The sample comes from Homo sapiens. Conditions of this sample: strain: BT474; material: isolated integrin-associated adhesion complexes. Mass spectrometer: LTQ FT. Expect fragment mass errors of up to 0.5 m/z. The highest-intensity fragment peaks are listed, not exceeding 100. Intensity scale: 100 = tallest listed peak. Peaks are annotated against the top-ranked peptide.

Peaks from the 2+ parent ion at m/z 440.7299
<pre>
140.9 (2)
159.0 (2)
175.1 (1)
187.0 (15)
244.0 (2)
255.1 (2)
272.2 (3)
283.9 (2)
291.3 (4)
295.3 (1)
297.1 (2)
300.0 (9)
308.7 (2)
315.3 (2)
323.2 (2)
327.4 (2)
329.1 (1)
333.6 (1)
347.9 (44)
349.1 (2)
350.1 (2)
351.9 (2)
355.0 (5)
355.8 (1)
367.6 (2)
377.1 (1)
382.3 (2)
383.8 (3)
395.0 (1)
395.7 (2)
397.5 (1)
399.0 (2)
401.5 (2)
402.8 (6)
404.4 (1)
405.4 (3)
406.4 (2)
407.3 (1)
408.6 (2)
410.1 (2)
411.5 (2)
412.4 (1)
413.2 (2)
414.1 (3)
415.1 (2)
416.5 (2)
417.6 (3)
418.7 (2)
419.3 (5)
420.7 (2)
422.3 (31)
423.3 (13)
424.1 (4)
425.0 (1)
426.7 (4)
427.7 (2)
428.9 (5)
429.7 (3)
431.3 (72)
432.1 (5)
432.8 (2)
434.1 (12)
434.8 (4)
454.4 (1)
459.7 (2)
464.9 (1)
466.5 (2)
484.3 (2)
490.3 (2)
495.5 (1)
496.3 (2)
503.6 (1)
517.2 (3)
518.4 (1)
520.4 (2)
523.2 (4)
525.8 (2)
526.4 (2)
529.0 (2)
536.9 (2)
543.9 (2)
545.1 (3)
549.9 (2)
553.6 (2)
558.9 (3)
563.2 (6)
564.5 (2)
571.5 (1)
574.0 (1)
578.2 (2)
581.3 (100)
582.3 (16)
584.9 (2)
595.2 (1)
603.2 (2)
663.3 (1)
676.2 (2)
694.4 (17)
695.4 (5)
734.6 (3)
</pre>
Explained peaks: 187.0 (y2) | 300.0 (y3) | 347.9 (b7++) | 431.3 (precursor-H2O++) | 563.2 (b6-H2O) | 581.3 (b6) | 694.4 (b7)
Candidates, best first:
1. KGP[Oxidation]QGPP[Oxidation]PA [leaning, 80%]
2. KGPQGP[Oxidation]P[Oxidation]PA [doubtful, 15%]
These differ only in where the modification sits.